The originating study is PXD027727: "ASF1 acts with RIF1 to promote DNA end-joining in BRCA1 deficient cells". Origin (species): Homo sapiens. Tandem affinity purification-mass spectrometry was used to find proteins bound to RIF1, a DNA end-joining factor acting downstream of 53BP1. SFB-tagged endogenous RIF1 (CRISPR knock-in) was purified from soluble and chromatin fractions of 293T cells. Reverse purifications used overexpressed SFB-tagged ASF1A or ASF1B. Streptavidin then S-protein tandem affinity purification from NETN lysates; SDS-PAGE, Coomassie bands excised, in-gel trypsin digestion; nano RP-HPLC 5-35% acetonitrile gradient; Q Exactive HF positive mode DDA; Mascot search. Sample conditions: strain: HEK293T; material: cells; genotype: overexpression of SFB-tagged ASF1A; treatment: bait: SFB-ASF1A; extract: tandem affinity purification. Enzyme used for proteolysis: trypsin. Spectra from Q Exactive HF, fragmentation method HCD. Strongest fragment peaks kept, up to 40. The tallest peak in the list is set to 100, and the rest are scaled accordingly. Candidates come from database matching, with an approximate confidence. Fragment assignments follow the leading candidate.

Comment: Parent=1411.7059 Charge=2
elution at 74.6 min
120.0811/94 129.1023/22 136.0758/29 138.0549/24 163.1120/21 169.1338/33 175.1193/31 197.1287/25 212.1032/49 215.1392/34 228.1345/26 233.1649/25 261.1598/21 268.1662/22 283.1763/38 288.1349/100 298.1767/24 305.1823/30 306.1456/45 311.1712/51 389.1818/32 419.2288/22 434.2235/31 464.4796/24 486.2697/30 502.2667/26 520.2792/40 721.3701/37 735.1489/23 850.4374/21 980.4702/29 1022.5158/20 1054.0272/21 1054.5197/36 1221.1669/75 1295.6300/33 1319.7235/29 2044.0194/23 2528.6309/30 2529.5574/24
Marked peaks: y3 305.18, y4 434.22, y7 721.37, y9 980.47, y12 1295.63, y21++ 1054.03, b3 306.15, b4 419.23, b5 520.28, y1-H2O 129.10, b3-H2O 288.13, b5-H2O 502.27, int PGG 212.10, int TPV 298.18, int VPGG 311.17, imm. F 120.08, y21++ isotope 1054.52
Top candidate: ASFITPVPGGVGPM[Oxidation]TVAMLMQSTVESAK (85%)
PTMs: oxidation on M14; Formula: C123H204N30O39S3; Mass error: -3.2 ppm; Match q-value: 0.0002; From protein: C-1-tetrahydrofolate synthase, cytoplasmic (MTHFD1, P11586); Measured neutral mass: 2821.397 Da; Order not fixed by the main ion series: A1-F3, P6-V7, P8-V16, A17-L19, M20-Q21, S22-V24, S26-K28